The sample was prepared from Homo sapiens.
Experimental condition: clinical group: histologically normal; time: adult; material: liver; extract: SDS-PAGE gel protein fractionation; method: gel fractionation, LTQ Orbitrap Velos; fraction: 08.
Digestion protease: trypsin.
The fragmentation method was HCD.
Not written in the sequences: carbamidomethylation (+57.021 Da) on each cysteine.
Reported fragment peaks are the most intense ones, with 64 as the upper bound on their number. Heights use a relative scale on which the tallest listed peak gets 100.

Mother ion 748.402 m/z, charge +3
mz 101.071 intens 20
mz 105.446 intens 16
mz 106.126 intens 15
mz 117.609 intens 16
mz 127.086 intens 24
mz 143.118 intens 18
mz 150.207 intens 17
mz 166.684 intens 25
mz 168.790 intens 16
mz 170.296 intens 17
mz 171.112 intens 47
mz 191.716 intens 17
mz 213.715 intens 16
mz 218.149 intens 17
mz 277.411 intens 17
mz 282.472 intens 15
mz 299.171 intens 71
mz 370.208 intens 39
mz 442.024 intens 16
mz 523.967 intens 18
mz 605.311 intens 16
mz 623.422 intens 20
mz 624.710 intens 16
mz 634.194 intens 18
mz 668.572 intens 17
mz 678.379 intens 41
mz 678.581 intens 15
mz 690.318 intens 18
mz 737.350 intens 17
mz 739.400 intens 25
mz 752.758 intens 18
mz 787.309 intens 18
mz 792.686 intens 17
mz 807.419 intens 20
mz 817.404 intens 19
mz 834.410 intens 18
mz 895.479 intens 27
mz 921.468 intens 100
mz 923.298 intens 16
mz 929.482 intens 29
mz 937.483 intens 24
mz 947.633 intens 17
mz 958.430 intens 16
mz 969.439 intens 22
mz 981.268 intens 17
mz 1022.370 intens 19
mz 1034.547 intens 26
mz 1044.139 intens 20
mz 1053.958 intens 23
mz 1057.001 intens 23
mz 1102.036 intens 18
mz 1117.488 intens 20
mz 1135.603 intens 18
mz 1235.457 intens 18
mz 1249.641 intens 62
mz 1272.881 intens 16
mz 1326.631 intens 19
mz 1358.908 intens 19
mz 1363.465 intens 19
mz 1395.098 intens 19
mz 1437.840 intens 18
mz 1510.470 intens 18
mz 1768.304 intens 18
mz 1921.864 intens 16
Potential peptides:
- VAQAPWK(+43.01)AVNTLNEALEFAK, 0.90
Species: Homo sapiens; Precursor neutral mass: 2242.184 Da; Order not fixed by the main ion series: V1-A2, P5-A8, A15-F18, A19-K20
Peak assignments: [(101.071, "immonium Q"), (143.118, "a2"), (171.112, "b2"), (218.149, "y2"), (299.171, "b3"), (370.208, "b4"), (605.311, "b11++"), (678.379, "y6"), (807.419, "y7"), (895.479, "b8"), (921.468, "y8"), (937.483, "y16++"), (1034.547, "y9"), (1135.603, "y10"), (1249.641, "y11")]